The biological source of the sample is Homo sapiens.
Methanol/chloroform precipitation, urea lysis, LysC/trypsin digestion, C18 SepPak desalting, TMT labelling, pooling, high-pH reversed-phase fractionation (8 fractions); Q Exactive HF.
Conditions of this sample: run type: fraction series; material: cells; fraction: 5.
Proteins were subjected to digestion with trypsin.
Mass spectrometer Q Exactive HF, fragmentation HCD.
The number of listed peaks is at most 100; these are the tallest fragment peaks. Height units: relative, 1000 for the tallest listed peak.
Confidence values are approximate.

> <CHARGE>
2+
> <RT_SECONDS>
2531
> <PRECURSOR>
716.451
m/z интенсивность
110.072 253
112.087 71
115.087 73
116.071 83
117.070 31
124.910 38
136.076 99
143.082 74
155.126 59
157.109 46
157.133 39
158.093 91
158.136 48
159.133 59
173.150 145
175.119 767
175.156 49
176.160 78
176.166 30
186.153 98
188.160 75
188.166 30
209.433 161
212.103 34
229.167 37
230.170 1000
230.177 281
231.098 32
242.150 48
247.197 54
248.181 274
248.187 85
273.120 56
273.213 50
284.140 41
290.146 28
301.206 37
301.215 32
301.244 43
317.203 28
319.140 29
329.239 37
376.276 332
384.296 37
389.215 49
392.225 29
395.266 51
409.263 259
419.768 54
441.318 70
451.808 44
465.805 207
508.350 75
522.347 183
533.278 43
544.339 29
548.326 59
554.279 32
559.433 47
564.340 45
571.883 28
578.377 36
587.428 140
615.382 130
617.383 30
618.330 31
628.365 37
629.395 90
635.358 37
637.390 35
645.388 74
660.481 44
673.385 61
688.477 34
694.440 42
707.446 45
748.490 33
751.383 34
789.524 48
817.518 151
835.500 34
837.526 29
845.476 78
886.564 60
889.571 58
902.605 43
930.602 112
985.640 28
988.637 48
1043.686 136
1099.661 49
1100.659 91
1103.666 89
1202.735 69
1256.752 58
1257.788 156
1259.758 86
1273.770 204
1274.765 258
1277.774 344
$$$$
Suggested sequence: [+229.1629]-K[+229.1629]TELLVDR
P(correct): 0.99
Next best: none in contention
Mods: a TMT 6/10/11-plex tag on the N-terminus and a TMT 6/10/11-plex tag on K1 | Formula: C58[13C]8H116N14[15N]2O18 | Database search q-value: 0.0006 | Measured neutral mass: 1430.887 Da | Order taken from the database: none
Peak labels:
m/z 112.087: Imm-R-NH3
m/z 157.109: y(1)-H2O
m/z 158.093: y(1)-NH3
m/z 175.119: y(1)
m/z 230.170: tag ion
m/z 273.120: y(2)-NH3
m/z 290.146: y(2)
m/z 389.215: y(3)
m/z 465.805: b(4) 2+
m/z 522.347: b(5) 2+
m/z 559.433: a(1)
m/z 571.883: b(6) 2+
m/z 587.428: b(1)
m/z 615.382: y(5)
m/z 629.395: b(7) 2+
m/z 660.481: a(2)
m/z 688.477: b(2)
m/z 707.446: precursor-H2O 2+
m/z 789.524: a(3)
m/z 817.518: b(3)
m/z 845.476: y(7)
m/z 902.605: a(4)
m/z 930.602: b(4)
m/z 1043.686: b(5)
m/z 1257.788: b(7)